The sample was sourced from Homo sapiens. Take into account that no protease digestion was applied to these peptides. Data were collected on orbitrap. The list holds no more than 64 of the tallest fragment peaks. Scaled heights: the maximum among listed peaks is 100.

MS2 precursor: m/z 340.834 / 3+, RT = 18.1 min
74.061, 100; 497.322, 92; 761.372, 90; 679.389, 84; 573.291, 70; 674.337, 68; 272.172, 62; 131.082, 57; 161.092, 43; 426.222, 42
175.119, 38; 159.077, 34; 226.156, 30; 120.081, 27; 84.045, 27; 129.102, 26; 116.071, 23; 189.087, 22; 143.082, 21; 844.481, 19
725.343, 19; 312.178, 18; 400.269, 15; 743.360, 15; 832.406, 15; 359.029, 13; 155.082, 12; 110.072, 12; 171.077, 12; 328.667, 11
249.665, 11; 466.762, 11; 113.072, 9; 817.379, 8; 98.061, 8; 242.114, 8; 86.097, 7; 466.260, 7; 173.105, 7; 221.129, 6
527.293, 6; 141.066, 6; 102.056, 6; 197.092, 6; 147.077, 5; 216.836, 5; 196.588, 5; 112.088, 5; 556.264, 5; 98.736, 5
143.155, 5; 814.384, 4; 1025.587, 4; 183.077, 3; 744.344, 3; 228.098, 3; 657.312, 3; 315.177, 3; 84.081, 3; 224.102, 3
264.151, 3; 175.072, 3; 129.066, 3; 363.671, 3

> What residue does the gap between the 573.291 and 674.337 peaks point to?
Difference 101.046, in line with threonine (T) (residue mass 101.048).

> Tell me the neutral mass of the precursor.
1019.480 Da, where the mass equals 3 times (m/z − 1.00728).

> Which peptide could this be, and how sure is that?
1. TSASTFNHR | 0.99

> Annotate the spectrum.
y1+ +R 175.119, y2+ +H 312.178, y3+ +N 426.222, y4+ +F 573.291, y5+ +T 674.337, y6+ +S 761.372, y7+ +A 832.406, b2+ +TS 189.087, y4-NH3+ 556.264, y5-NH3+ 657.312, y5-H2O++ 328.667, y6-H2O+ 743.360, y6-NH3+ 744.344, b2-H2O+ 171.077, b3-H2O+ 242.114, a1+ 74.061, a2+ 161.092, SA-CO internal 131.082, SA-H2O internal 141.066, SA internal 159.077, immonium H 110.072, immonium R-NH3 112.088, immonium F 120.081

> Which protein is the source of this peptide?
Sex comb on midleg-like protein 4 (SCML4, Q8N228), residues 250 to 258.

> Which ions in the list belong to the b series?
b2.

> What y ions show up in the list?
y1, y2, y3, y4, y5, y6 and y7.

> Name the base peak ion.
The ion observed at m/z 74.061 is a1+. It represents the first residue (T), charge 1+, minus CO.